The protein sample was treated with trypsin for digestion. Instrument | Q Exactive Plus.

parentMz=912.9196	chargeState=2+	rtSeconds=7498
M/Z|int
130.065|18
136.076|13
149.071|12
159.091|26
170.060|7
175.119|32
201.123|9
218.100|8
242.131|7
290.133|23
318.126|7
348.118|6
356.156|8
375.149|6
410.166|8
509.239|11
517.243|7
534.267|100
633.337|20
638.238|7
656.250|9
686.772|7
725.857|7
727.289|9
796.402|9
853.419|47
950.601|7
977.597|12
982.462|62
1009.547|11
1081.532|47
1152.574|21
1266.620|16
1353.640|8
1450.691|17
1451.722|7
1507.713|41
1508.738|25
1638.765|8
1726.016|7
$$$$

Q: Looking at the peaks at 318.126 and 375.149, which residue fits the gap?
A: Difference 57.023, in line with glycine (G) (residue mass 57.021).

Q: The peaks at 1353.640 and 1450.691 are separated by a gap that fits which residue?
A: gap=97.051; residue=proline (P); residue mass=97.053

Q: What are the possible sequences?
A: WMGPSNAVEGYVPFDR
Conf.: confident
Not ruled out: none in contention

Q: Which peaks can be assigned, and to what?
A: 534.267: y4; 982.462: y8; 1081.532: y9; 853.419: y7; 1507.713: y14; 175.119: y1; 159.091: immonium W; 290.133: a2; 1152.574: y10; 633.337: y5; 1450.691: y13; 1266.620: y11; 136.076: immonium Y; 727.289: b7-NH3; 796.402: y6; 656.250: b6-NH3; 1353.640: y12; 356.156: internal GPSN; 1638.765: y15; 517.243: y4-NH3; 725.857: y13++; 318.126: b2; 375.149: b3